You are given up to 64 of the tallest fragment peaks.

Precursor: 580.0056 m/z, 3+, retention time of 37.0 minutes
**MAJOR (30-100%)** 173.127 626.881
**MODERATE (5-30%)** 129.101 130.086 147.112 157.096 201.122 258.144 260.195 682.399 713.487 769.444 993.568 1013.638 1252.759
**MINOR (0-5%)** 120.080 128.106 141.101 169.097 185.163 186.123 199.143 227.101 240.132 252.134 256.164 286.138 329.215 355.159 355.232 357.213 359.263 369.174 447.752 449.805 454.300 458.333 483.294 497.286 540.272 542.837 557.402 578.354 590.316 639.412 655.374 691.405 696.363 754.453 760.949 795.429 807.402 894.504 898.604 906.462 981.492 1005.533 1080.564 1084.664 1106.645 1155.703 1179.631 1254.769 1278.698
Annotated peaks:
ion	m/z
y1	147.11
y2	260.20
y3	359.26
y4	458.33
y5	557.40
y7	713.49
y9	898.60
y9 2+	449.81
y10	1013.64
y11	1084.66
y11 2+	542.84
y12	1155.70
y12 2+	578.35
y13	1252.76
y13 2+	626.88
y14 2+	691.41
y16 2+	769.44
b2	201.12
b3	258.14
b4	357.21
y1-H2O	129.10
y1-NH3	130.09
y14-H2O 2+	682.40
b3-H2O	240.13
a2	173.13
a4	329.22
internal-PA-CO	141.10
internal-VG	157.10
internal-PA	169.10
internal-GK	186.12
internal-VV	199.14
internal-EP	227.10
internal-VGV	256.16
internal-GVE	286.14
internal-PAAD	355.16
internal-GVVV	355.23
internal-EPAA	369.17
internal-PAADGK	540.27
Interpretation: TVGVEPAADGKGVVVVIK
Confidence: secure
Mods: none
Formula: C78H136N20O24
Precursor error: -5.0 ppm
Bonds covered: 14 of 17
Species: Homo sapiens

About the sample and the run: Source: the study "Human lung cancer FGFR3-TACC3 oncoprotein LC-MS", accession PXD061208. The sample under study is from Homo sapiens. RIPA lysis, anti-FLAG M2 bead immunoprecipitation, FASP trypsin digestion; nanoLC (C18, 60 min gradient) on Orbitrap Exploris 480 with FAIMS (-40/-60 V), DDA HCD, label-free. Sample conditions: strain: A549; material: cell lysate immunoprecipitate; extract: anti-FLAG immunoprecipitation. Proteins were digested with trypsin. Spectra were recorded on Orbitrap Exploris 480 using HCD fragmentation.